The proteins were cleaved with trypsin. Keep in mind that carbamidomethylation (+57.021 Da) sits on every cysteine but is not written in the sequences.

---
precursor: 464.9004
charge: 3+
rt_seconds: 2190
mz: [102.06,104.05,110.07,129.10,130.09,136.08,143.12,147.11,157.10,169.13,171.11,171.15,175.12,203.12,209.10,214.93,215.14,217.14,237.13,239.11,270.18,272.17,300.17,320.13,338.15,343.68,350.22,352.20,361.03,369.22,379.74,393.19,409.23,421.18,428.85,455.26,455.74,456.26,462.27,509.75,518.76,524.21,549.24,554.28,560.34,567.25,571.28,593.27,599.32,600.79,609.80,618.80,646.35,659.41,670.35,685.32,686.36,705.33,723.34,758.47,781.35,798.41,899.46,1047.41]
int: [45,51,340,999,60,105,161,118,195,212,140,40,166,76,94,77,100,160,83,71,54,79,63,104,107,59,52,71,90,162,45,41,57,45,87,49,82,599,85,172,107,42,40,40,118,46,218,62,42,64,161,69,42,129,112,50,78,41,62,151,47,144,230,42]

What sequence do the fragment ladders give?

The uncharged mass of the precursor at m/z 464.9004 (3+) is 1391.679 Da.

The y-ion series, read from the C-terminus, with a start of 19.018 (water plus a proton):
y1 175.12: +156.10 = R
y2 272.17: +97.05 = P
y3 369.22: +97.05 = P
y4 456.26: +87.04 = S
y5 571.28: +115.02 = D
y6 670.35: +99.07 = V
y7 798.41: +128.06 = Q
y8 899.46: +101.05 = T
MH+ exceeds the last y ion by 493.23, corresponding to an unresolved gap

b series | from N-terminus | start H+ (1.007):
b(n) 157.10: +156.09 = tentatively R, or G + V, order unknown
b(n) 723.34: +566.24 = an unresolved gap

From b 157.10, y 899.46 and the neutral mass: 337.13 = an unresolved gap

Putting the steps together: <gap 156.09><gap 337.13>TQVDSPPR. This is not a full sequence.

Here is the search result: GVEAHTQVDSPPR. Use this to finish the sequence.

156.09 Da is GV, whose residues add up to 156.090.
337.13 Da is EAH, whose residues add up to 337.139.
Its calculated mass is 1391.679 Da, and the precursor gives 1391.679.

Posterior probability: 99%
Labelled peaks:
102.06	immonium E
110.07	immonium H
129.10	a2
157.10	b2
175.12	y1
209.10	internal-AH
239.11	internal-HT
272.17	y2
320.13	internal-EAH-H2O
338.15	internal-EAH
352.20	y3-NH3
369.22	y3
456.26	y4
509.75	y9-H2O++
518.76	y9++
554.28	y10++
571.28	y5
609.80	b12++
618.80	y11++
670.35	y6
705.33	b7-H2O
723.34	b7
798.41	y7
899.46	y8